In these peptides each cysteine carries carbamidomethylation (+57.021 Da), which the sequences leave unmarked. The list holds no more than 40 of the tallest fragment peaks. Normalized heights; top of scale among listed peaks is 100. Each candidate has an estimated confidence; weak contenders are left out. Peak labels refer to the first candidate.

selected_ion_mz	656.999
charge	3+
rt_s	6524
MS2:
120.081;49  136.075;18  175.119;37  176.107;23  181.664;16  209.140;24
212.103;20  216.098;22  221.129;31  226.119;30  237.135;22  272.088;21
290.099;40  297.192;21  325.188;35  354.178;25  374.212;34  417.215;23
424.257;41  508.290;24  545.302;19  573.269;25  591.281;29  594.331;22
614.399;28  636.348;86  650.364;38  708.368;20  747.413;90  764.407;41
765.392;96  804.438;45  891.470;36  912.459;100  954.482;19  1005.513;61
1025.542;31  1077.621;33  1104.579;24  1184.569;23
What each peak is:
175.12 → y1+
545.30 → y4+
708.37 → y5+
765.39 → y6+
912.46 → y7+
1025.54 → y8+
591.28 → b5+
573.27 → b5-H2O+
354.18 → int PQQ
120.08 → imm. F
136.08 → imm. Y
Best hit: QYGIEPQQLFGYLQER
Confidence: 90%
Competing matches: nothing close
Modified residues: none | Calculated mass: 1967.9741 Da | Explained intensity: 32% | Backbone bonds with an ion: 7 of 15 | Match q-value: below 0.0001 | Protein's organism: Mycobacterium tuberculosis | Neutral mass: 1967.975 Da
Likely co-fragmented peptide: SSDLFSQVVNSGPGSFLAR [z=3] - b3+ 290.10, y6+ 650.36, y7+ 747.41, y8+ 804.44, y9+ 891.47, y10+ 1005.51, y11+ 1104.58

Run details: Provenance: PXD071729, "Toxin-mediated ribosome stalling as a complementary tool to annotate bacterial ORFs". The sample originates from Mycobacterium tuberculosis H37Rv. Digestion of the proteins employed trypsin. Which instrument? Orbitrap Eclipse.